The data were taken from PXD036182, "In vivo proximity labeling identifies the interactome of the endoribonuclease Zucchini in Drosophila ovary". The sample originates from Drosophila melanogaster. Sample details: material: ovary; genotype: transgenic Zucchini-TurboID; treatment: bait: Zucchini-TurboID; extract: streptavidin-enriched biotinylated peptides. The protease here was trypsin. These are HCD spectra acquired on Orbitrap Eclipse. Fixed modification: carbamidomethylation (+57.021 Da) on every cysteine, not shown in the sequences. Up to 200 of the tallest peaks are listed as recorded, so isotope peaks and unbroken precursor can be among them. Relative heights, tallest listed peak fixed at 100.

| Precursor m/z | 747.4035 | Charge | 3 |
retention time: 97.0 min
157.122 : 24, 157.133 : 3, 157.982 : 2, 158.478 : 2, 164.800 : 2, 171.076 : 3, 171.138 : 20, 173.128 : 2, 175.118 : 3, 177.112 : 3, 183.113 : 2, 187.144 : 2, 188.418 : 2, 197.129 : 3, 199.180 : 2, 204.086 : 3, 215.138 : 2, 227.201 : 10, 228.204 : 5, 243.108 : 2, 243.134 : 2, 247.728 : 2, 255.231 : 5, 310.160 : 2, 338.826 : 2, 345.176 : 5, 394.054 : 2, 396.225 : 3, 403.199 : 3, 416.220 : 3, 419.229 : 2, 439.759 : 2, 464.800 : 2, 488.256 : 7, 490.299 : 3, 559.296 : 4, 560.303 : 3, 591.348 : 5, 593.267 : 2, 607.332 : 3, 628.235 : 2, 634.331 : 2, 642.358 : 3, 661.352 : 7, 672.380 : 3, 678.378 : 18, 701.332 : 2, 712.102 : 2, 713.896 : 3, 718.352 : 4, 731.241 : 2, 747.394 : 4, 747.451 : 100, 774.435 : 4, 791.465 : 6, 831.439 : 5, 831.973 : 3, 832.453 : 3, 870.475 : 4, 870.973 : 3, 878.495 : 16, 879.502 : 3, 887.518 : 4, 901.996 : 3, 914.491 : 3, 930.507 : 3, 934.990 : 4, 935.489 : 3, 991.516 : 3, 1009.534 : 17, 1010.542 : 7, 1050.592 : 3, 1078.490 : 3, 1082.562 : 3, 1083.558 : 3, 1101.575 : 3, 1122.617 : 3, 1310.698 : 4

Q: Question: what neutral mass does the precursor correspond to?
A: First m/z − 1.00728, then × 3: 2239.189 Da.

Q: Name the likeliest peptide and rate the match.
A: FTQINNLVSTIMSLSTTTLR, probability 0.99

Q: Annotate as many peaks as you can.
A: y1 175.118, y4 490.299, y5 591.348, y6 678.378, y7 791.465, y8 878.495, y9 1009.534, y10 1122.617, y12 1310.698, b6 718.352, b7 831.439, b8 930.507, y6-NH3 661.352, y7-NH3 774.435, y9-H2O 991.516, b6-NH3 701.332, y8 isotope 879.502, y9 isotope 1010.542